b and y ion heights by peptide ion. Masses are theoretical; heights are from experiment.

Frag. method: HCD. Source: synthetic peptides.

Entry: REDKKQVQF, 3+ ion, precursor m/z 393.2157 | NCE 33
(166.086, 93) = y1+
(329.188, 34) = b5++
(393.213, 83) = y3+
(401.178, 100) = b3+
(442.751, 38) = b7++
(506.780, 6) = b8++
(511.269, 2) = y8++
(529.273, 29) = b4+
(785.426, 9) = b6+

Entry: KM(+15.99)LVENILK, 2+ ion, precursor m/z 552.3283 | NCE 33
(147.113, 69) = y1+
(260.197, 60) = y2+
(276.138, 18) = b2+
(309.170, 4) = b5++
(366.191, 6) = b6++
(373.281, 9) = y3+
(389.222, 8) = b3+
(422.733, 5) = b7++
(487.324, 23) = y4+
(488.290, 16) = b4+
(616.366, 30) = y5+
(617.333, 19) = b5+
(715.435, 42) = y6+
(731.376, 79) = b6+
(828.519, 100) = y7+
(844.460, 65) = b7+
(957.544, 13) = b8+
(975.554, 45) = y8+

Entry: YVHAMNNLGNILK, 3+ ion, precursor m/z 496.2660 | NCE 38
(147.113, 41) = y1+
(260.197, 53) = y2+
(263.139, 3) = b2+
(358.663, 2) = b6++
(373.281, 11) = y3+
(400.198, 66) = b3+
(415.684, 1) = b7++
(471.235, 44) = b4+
(487.324, 10) = y4+
(544.345, 100) = y5+
(602.276, 18) = b5+
(657.429, 11) = y6+
(716.318, 21) = b6+
(771.472, 1) = y7+
(830.361, 21) = b7+

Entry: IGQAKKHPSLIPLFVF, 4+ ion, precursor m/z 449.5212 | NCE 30
(166.086, 76) = y1+
(171.113, 1) = b2+
(265.155, 13) = y2+
(299.171, 6) = b3+
(370.208, 3) = b4+
(391.908, 5) = b11+++
(424.259, 3) = b12+++
(474.275, 2) = b9++
(530.817, 17) = b10++
(587.359, 100) = b11++
(626.398, 1) = b6+
(635.885, 33) = b12++
(692.427, 69) = b13++
(763.457, 1) = b7+
(765.961, 15) = b14++
(1060.626, 2) = b10+
(1173.710, 5) = b11+

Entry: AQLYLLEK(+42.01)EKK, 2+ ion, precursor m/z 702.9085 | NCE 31
(147.113, 6) = y1+
(200.103, 100) = b2+
(275.208, 9) = y2+
(313.187, 42) = b3+
(404.250, 4) = y3+
(465.287, 4) = y7++
(476.250, 8) = b4+
(546.819, 9) = y8++
(574.356, 16) = y4+
(589.334, 5) = b5+
(603.361, 20) = y9++
(667.390, 4) = y10++
(702.419, 3) = b6+
(703.398, 38) = y5+
(816.483, 47) = y6+
(929.567, 55) = y7+
(1092.630, 70) = y8+
(1205.714, 52) = y9+

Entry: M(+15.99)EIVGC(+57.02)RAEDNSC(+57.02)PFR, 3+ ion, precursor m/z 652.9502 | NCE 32
(175.119, 6) = y1+
(277.085, 20) = b2+
(390.169, 22) = b3+
(419.240, 7) = y3+
(579.271, 3) = y4+
(626.280, 3) = y10++
(666.303, 4) = y5+
(706.290, 6) = b6+
(734.806, 67) = y12++
(780.346, 16) = y6+
(784.341, 100) = y13++
(840.883, 55) = y14++
(895.373, 5) = y7+
(905.404, 14) = y15++
(1024.415, 2) = y8+
(1095.452, 4) = y9+

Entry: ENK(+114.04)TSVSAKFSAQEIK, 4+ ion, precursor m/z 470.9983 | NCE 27
(147.113, 12) = y1+
(244.093, 2) = b2+
(260.197, 12) = y2+
(294.143, 1) = b4++
(337.659, 2) = b5++
(370.205, 2) = y10+++
(389.239, 3) = y3+
(403.228, 2) = y11+++
(475.769, 15) = y8++
(486.231, 4) = b3+
(511.287, 11) = y9++
(517.298, 7) = y4+
(546.633, 2) = y14+++
(554.803, 100) = y10++
(584.648, 4) = y15+++
(588.335, 5) = y5+
(604.338, 27) = y11++
(647.854, 27) = y12++
(674.310, 4) = b5+
(675.367, 15) = y6+
(698.378, 7) = y13++
(822.436, 26) = y7+
(950.531, 4) = y8+
(1108.600, 2) = y10+

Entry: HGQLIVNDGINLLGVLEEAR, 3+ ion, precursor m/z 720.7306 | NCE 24
(175.119, 2) = y1+
(246.156, 5) = y2+
(375.199, 6) = y3+
(436.230, 3) = b4+
(439.230, 1) = b8++
(443.753, 5) = y8++
(467.741, 7) = b9++
(500.295, 2) = y9++
(504.241, 19) = y4+
(524.283, 13) = b10++
(549.314, 14) = b5+
(557.317, 2) = y10++
(581.304, 27) = b11++
(617.325, 27) = y5+
(637.846, 88) = b12++
(648.383, 13) = b6+
(694.388, 7) = b13++
(716.394, 13) = y6+
(722.899, 14) = b14++
(762.426, 4) = b7+
(772.433, 4) = b15++
(773.415, 100) = y7+
(877.453, 4) = b8+
(886.499, 36) = y8+
(934.474, 19) = b9+
(999.583, 6) = y9+
(1047.558, 14) = b10+
(1113.626, 13) = y10+
(1161.601, 16) = b11+
(1274.685, 8) = b12+
(1444.791, 1) = b14+

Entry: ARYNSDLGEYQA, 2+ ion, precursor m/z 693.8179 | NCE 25
(218.114, 41) = y2+
(381.177, 25) = y3+
(391.209, 5) = b3+
(410.701, 1) = b7++
(439.212, 3) = b8++
(503.733, 29) = b9++
(505.252, 2) = b4+
(510.219, 1) = y4+
(567.241, 5) = y5+
(585.265, 23) = b10++
(592.284, 5) = b5+
(649.294, 22) = b11++
(680.325, 3) = y6+
(707.311, 19) = b6+
(820.395, 29) = b7+
(877.416, 14) = b8+
(1006.459, 100) = b9+
(1169.522, 44) = b10+

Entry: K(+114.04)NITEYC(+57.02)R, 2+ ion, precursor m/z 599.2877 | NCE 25
(175.119, 7) = y1+
(335.150, 12) = y2+
(357.188, 22) = b2+
(470.272, 45) = b3+
(498.213, 30) = y3+
(627.255, 30) = y4+
(700.362, 14) = b5+
(728.303, 100) = y5+
(841.387, 80) = y6+
(863.426, 7) = b6+
(955.430, 30) = y7+
(1023.456, 6) = b7+

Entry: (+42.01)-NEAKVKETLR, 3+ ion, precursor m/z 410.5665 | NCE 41
(175.119, 100) = y1+
(195.129, 1) = y3++
(286.103, 9) = b2+
(288.203, 30) = y2+
(323.698, 9) = y5++
(357.140, 2) = b3+
(373.232, 5) = y6++
(389.251, 65) = y3+
(437.279, 9) = y7++
(472.798, 8) = y8++
(518.293, 68) = y4+
(537.319, 1) = y9++
(646.388, 66) = y5+
(745.457, 44) = y6+
(873.552, 4) = y7+

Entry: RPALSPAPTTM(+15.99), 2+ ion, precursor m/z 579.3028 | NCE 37
(166.053, 47) = y1+
(267.101, 46) = y2+
(311.687, 3) = b6++
(325.198, 2) = b3+
(347.206, 1) = b7++
(368.149, 4) = y3+
(438.282, 7) = b4+
(465.201, 27) = y4+
(525.314, 14) = b5+
(536.238, 1) = y5+
(622.367, 6) = b6+
(633.291, 1) = y6+
(693.404, 100) = b7+
(790.457, 1) = b8+
(891.505, 15) = b9+
(992.552, 6) = b10+

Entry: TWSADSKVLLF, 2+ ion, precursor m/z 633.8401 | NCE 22
(166.086, 77) = y1+
(279.170, 23) = y2+
(288.134, 62) = b2+
(375.166, 8) = b3+
(494.759, 15) = b9++
(551.301, 23) = b10++
(561.230, 4) = b5+
(583.316, 4) = y10++
(706.450, 8) = y6+
(821.477, 12) = y7+
(875.426, 15) = b8+
(892.514, 19) = y8+
(979.546, 100) = y9+
(988.510, 35) = b9+
(1101.594, 31) = b10+